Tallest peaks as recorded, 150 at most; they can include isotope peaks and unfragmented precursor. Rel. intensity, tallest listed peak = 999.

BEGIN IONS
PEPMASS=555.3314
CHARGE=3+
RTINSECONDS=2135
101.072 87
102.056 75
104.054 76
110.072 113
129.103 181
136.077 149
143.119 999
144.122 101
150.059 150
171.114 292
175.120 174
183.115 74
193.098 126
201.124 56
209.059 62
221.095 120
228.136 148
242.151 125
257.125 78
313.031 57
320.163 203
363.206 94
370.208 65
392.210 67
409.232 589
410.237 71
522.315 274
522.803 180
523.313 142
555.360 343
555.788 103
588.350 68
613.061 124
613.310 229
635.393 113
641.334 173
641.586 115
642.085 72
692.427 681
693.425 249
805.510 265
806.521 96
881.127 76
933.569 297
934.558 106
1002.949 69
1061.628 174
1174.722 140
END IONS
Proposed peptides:
- GIGYVIQQIGLLPHR - 99%
Mods: none
Formula: C77H126N22O19
Theoretical neutral mass: 1662.9570 Da
Precursor mass error: +9.3 ppm
Share of listed intensity explained: 70%
Protein match: Quaternary amine transport ATP-binding protein (DEACI_1146, A0A8S0VW89)
Residues: 78-92
Neutral mass: 1662.972 Da
Residues the ladder does not order: G1-I2, Y4-V5, G10-L11, P13-H14
Ion assignments: 143.119 a2, 692.427 y6, 409.232 y3, 933.569 y8, 171.114 b2, 522.315 y4, 805.510 y7, 693.425 y6 M+1, 320.163 int. GYV, 522.803 y9-NH3²⁺, 1061.628 y9, 175.120 y1, 136.077 Imm-Y, 228.136 b3, 1174.722 y10, 193.098 int. GY-CO, 242.151 int. IQ, 221.095 int. GY, 110.072 Imm-H, 144.122 a2 M+1, 806.521 y7 M+1, 101.072 Imm-Q, 257.125 int. QQ, 410.237 y3 M+1, 392.210 y3-NH3, 370.208 int. IQQ

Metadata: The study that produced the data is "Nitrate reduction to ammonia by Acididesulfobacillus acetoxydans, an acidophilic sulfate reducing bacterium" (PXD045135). The specimen is from Acididesulfobacillus acetoxydans. Enzymatic digestion was performed using trypsin. Instrument used: Orbitrap Exploris 480. Fragmentation used: HCD.